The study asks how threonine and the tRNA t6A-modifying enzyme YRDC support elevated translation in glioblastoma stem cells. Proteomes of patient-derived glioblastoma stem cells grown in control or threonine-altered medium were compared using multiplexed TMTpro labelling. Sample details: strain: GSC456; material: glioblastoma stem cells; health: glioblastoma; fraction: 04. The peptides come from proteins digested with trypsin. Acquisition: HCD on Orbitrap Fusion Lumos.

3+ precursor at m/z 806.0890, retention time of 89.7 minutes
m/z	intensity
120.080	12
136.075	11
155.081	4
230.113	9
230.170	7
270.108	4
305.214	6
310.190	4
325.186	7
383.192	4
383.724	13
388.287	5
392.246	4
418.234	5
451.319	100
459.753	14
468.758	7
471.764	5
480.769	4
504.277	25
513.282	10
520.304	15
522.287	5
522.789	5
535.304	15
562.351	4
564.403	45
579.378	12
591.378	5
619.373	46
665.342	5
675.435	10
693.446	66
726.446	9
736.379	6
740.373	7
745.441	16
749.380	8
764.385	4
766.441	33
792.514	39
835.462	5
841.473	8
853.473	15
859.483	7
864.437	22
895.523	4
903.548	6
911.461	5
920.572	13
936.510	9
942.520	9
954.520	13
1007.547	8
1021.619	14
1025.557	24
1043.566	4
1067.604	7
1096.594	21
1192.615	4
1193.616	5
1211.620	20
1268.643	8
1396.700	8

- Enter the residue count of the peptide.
  Peptide length = 15 residues.

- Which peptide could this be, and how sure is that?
  (+304.21)-TEPINTTYSYTDFQK(+304.21)
Estimated confidence: almost certain, 99%

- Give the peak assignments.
  * 451.319 = y1
* 579.378 = y2
* 726.446 = y3
* 841.473 = y4
* 942.520 = y5
* 471.764 = y5²⁺
* 1192.615 = y7
* 535.304 = b2
* 745.441 = b4
* 859.483 = b5
* 562.351 = y2-NH3
* 1043.566 = b7-H2O
* 325.186 = internal-PIN
* 120.080 = immonium F
* 136.075 = immonium Y
* 305.214 = tag ion
* 1193.616 = y7 M+1

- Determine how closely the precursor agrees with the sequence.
  Referenced to the computed m/z of 806.0891, the error is -0.1 ppm.

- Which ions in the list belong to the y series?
  y1, y2, y3, y4, y5 and y7.

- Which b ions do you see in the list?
  b2, b4 and b5.

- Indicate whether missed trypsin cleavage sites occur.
  No missed sites.